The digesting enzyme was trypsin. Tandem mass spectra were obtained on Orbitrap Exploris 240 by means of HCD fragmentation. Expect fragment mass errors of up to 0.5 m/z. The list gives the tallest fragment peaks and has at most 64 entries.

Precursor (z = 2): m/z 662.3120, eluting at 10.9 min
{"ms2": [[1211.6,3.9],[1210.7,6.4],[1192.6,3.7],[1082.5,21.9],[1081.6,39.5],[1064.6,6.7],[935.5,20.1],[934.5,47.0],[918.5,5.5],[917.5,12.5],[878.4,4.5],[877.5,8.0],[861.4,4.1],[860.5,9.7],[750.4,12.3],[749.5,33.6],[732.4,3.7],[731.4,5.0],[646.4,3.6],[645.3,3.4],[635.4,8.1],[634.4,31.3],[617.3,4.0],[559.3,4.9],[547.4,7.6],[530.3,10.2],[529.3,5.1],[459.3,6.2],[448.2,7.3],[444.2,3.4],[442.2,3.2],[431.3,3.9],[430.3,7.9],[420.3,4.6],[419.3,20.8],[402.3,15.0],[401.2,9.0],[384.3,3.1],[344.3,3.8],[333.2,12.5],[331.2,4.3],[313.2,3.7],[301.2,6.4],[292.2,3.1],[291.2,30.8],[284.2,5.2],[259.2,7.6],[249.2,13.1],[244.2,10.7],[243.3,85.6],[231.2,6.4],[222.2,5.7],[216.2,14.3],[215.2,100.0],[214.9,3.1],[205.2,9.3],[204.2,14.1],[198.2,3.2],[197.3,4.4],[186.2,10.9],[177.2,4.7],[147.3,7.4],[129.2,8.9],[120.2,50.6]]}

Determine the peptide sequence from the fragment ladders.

The precursor ion (m/z 662.3120, charge 2+) has a neutral mass of 1322.609 Da.

y series, reading in from the C-terminus, initial value water plus a proton (19.018):
y1 147.3: +128.3 = K/Q
y2 204.2: +56.9 = G
y3 291.2: +87.0 = S
y4 419.3: +128.1 = K/Q
y6 634.4: +215.1 = a gap that may be K/Q + S, or N + T (this step gives no order)
y7 749.5: +115.1 = D
y8 877.5: +128.0 = K/Q
y9 934.5: +57.0 = G
y10 1081.6: +147.1 = F
y11 1210.7: +129.1 = E
The last y ion falls 112.9 short of MH+, which corresponds to L/I

Sequence with mass gaps: LEFG(K/Q)D<215.1>(K/Q)SG(K/Q). Read L as L or I.

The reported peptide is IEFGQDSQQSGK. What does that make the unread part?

Gap 215.1 -> SQ (215.091)
The whole peptide comes to 1322.610 Da, against 1322.609 measured.

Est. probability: 0.99
Explained peaks:
* 215.2 = a2
* 243.3 = b2
* 120.2 = immonium F
* 934.5 = y9
* 1081.6 = y10
* 749.5 = y7
* 634.4 = y6
* 291.2 = y3
* 1082.5 = y10 M+1
* 419.3 = y4
* 935.5 = y9 M+1
* 402.3 = y4-NH3
* 204.2 = y2
* 917.5 = y9-NH3
* 750.4 = y7 M+1
* 186.2 = y2-H2O
* 530.3 = y5-NH3
* 860.5 = y8-NH3
* 401.2 = y4-H2O
* 129.2 = y1-H2O
* 635.4 = y6 M+1
* 877.5 = y8
* 147.3 = y1
* 1064.6 = y10-NH3
* 1210.7 = y11
* 918.5 = y9-NH3 M+1
* 529.3 = y5-H2O
* 731.4 = y7-H2O
* 420.3 = y4 M+1
* 878.4 = y8 M+1
* 861.4 = y8-NH3 M+1
* 617.3 = y6-NH3
* 1211.6 = y11 M+1
* 1192.6 = y11-H2O